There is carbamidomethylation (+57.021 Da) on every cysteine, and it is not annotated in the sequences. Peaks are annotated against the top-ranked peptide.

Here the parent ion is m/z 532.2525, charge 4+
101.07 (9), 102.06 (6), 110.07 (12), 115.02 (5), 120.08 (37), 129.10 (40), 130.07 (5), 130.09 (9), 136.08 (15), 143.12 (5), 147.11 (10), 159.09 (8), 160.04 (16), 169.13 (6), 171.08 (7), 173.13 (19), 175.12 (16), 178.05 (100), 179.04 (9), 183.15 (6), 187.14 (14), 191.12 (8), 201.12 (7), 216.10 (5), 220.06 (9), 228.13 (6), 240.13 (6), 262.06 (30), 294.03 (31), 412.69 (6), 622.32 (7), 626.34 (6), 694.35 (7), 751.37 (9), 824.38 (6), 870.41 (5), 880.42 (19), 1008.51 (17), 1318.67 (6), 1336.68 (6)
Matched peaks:
175.12 → y1 +R
626.34 → y6
870.41 → y8 +ED
694.35 → y13-18^2
191.12 → a2
101.07 → Q immonium
102.06 → E immonium
110.07 → H immonium
120.08 → F immonium
Best hit: FASEQSAGLLDHEDGISHGR
Estimated confidence: toss-up

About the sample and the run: Species of origin: Mus musculus. Experimental condition: material: testis; genotype: wild type; treatment: anti-DNALI1 immunoprecipitation; extract: anti-DNALI1 immunoprecipitate; method: Orbitrap Fusion HCD DDA. Proteolysis was carried out with trypsin. Fragment peaks have been charge-reduced to 1+ wherever their charge could be determined.